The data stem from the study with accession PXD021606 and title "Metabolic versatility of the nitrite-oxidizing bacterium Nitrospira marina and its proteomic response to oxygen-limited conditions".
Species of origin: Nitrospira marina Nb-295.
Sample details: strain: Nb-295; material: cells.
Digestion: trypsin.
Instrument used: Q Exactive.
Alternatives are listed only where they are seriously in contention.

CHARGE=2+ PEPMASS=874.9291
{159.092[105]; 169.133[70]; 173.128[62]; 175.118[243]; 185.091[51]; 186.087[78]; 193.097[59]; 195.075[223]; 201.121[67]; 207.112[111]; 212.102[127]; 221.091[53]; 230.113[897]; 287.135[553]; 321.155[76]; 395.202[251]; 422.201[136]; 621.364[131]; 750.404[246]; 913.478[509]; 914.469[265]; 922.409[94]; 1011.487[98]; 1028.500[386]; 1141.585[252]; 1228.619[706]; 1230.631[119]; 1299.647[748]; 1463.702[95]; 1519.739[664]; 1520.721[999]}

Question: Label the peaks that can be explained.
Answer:
- y1+, 175.12
- y3+, 395.20
- y5+, 621.36
- y6+, 750.40
- y7+, 913.48
- y8+, 1028.50
- y9+, 1141.59
- y10+, 1228.62
- y11+, 1299.65
- y13+, 1519.74
- b2+, 230.11
- b3+, 287.14
- y2-NH3+, 321.16
- b2-H2O+, 212.10
- int. SL-CO, 173.13
- int. QG, 186.09
- int. GY-CO, 193.10
- int. SL, 201.12
- int. GY, 221.09

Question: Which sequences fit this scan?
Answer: TQGYASLDYELLGYR, almost certain, 99%